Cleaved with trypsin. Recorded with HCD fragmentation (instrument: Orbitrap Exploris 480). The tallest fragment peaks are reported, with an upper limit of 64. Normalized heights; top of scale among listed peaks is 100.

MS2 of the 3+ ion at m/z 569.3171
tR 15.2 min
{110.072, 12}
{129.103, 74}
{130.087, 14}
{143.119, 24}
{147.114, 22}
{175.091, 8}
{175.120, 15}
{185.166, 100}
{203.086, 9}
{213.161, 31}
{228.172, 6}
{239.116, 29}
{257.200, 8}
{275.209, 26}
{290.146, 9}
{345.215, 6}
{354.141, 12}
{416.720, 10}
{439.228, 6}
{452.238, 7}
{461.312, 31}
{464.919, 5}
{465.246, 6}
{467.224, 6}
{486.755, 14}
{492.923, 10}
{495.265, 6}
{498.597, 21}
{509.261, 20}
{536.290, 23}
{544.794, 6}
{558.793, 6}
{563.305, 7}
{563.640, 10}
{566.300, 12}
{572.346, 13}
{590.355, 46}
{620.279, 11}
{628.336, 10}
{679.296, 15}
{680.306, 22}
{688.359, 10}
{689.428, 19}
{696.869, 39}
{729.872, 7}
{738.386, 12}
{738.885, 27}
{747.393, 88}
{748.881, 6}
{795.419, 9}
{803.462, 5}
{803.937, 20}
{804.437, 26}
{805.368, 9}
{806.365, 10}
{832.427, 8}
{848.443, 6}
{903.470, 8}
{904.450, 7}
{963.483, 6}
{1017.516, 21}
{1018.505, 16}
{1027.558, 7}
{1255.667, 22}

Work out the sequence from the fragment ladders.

Precursor m/z 569.3171, charge 3+, neutral mass 1704.929 Da.

Beginning at water plus a proton (19.018), read the y ions from the C-terminus:
y1 147.114: +128.096 = K
y2 275.209: +128.095 = K
y4 461.312: +186.103 = a gap (could be S + V, in either order)
y5 590.355: +129.043 = E
y6 689.428: +99.073 = V
y7 803.462: +114.034 = N
y9 1027.558: +224.096 = a gap (could be H + S, in either order)
y11 1255.667: +228.109 = a gap (could be D + L/I, or E + V, or M + P, in either order)
The whole peptide (MH+) lies 450.27 above the last y ion, matching residues not identified by this step

b series, N-terminal end first, starting from the mass of a proton (1.007):
b2 213.161: +212.154 = a gap (could be L/I + V, in either order)
b? 566.300: +353.139 = residues not identified by this step
b? 832.427: +266.127 = residues not identified by this step
b? 903.470: +71.043 = A
b? 1017.516: +114.046 = N

Given the precursor mass, the b ion at 213.161 and the y ion at 1255.667 break bonds that are 238.12 apart: a gap (could be H + T, in either order)
Given the precursor mass, the b ion at 566.300 and the y ion at 1255.667 break bonds that are 115.02 apart: D
Given the precursor mass, the b ion at 566.300 and the y ion at 1027.558 break bonds that are 113.09 apart: L/I
Given the precursor mass, the b ion at 832.427 and the y ion at 1027.558 break bonds that are 153.04 apart: H(+15.99)

Together the steps give <gap 212.154><gap 238.12>DLH(+15.99)ANVE<gap 186.103>KK, with each open stretch written as its mass. L stands for leucine or isoleucine, which have the same mass.

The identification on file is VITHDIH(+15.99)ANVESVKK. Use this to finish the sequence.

The gap of 212.154 is VI, calculated 212.152.
The gap of 238.12 is TH, calculated 238.107.
The gap of 186.103 is SV, calculated 186.100.
Calculated mass 1704.916 Da; observed 1704.929 Da.

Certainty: probable
Ions assigned: y1 = 147.114, y2 = 275.209, y4 = 461.312, y5 = 590.355, y6 = 689.428, y6^2+ = 345.215, y7 = 803.462, y9 = 1027.558, y11 = 1255.667, y11^2+ = 628.336, y12^2+ = 696.869, y13^2+ = 747.393, y13^3+ = 498.597, y14^2+ = 803.937, y14^3+ = 536.290, b2 = 213.161, b5 = 566.300, b7 = 832.427, b7^2+ = 416.720, b8 = 903.470, b8^2+ = 452.238, b9 = 1017.516, b9^2+ = 509.261, b10^2+ = 558.793, y1-H2O = 129.103, y1-NH3 = 130.087, y2-H2O = 257.200, y5-H2O = 572.346, y12-NH3^2+ = 688.359, y13-H2O^2+ = 738.386, y13-NH3^2+ = 738.885, y14-NH3^2+ = 795.419, a2 = 185.166, a7 = 804.437, p-H2O^3+ = 563.305, p-NH3^3+ = 563.640, int(VK) = 228.172, int(TH) = 239.116, int(THD) = 354.141, int(ITHD) = 467.224, immonium H = 110.072